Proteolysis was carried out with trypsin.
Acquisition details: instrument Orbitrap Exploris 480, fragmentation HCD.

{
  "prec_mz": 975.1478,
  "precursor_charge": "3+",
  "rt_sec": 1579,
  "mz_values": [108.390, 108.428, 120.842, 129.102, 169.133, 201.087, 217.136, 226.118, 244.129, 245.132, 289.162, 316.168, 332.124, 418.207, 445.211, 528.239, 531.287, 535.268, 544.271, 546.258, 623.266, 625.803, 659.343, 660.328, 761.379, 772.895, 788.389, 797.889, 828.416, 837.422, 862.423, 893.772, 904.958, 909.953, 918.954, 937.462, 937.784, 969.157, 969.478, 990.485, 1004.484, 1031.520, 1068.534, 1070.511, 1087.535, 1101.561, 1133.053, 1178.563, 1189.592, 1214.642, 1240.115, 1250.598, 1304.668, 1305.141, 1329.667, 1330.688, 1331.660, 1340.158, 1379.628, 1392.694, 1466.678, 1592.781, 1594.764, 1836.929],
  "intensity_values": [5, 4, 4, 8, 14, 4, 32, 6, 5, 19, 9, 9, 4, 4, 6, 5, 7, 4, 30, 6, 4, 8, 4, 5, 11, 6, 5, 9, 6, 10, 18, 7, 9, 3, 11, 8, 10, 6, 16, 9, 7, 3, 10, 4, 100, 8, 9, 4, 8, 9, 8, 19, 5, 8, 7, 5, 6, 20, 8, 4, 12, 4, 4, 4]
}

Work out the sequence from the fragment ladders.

Precursor neutral mass is 2922.422 Da (m/z 975.1478, charge state 3+).

y series, reading in from the C-terminus, initial value water plus a proton (19.018):
y2 289.162: +270.144 = maybe N + R; order not shown
y3 418.207: +129.045 = E
y4 531.287: +113.080 = L/I
y5 660.328: +129.041 = E
y6 761.379: +101.051 = T
y7 862.423: +101.044 = T
y8 990.485: +128.062 = Q
y9 1087.535: +97.050 = P
y10 1250.598: +163.063 = Y
y11 1379.628: +129.030 = E
y12 1466.678: +87.050 = S
y13 1594.764: +128.086 = K
From the last y ion to the whole peptide (MH+): 1328.66 = an unread stretch

b series, read from the N-terminus, beginning at a proton (1.007):
b2 245.132: +244.125 = maybe F + P, or L/I + M; order not shown
b3 316.168: +71.036 = A
b4 445.211: +129.043 = E
b5 546.258: +101.047 = T
b6 659.343: +113.085 = L/I
b7 788.389: +129.046 = E
b? 1101.561: +313.172 = an unread stretch
b? 1214.642: +113.081 = L/I
b? 1329.667: +115.025 = D

Result: [244.125 Da]AETLE[313.172 Da]LDKSEYPQTTELE[270.144 Da], incomplete where a mass is shown. I and L are not distinguished.

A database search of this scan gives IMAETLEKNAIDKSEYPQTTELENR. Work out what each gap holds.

IM accounts for the 244.125 gap (calc. 244.125).
KNA accounts for the 313.172 gap (calc. 313.175).
NR accounts for the 270.144 gap (calc. 270.144).
The whole peptide comes to 2922.428 Da, against 2922.422 measured.

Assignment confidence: 99%
Peak annotations: 289.16 y2; 418.21 y3; 531.29 y4; 660.33 y5; 761.38 y6; 862.42 y7; 990.49 y8; 1087.54 y9; 544.27 y9²⁺; 1250.60 y10; 625.80 y10²⁺; 1379.63 y11; 1466.68 y12; 1594.76 y13; 797.89 y13²⁺; 1004.48 y17²⁺; 1068.53 y18²⁺; 1133.05 y19²⁺; 1189.59 y20²⁺; 1240.12 y21²⁺; 1340.16 y23²⁺; 893.77 y23³⁺; 245.13 b2; 316.17 b3; 445.21 b4; 546.26 b5; 659.34 b6; 788.39 b7; 1101.56 b10; 1214.64 b11; 1329.67 b12; 772.90 b14²⁺; 837.42 b15²⁺; 918.95 b16²⁺; 1031.52 b18²⁺; 1070.51 y9-NH3; 535.27 y9-H2O²⁺; 828.42 b15-H2O²⁺; 909.95 b16-H2O²⁺; 217.14 a2; 969.48 precursor-NH3³⁺; 201.09 int. AE; 226.12 int. PQ; 244.13 int. DK; 332.12 int. MAE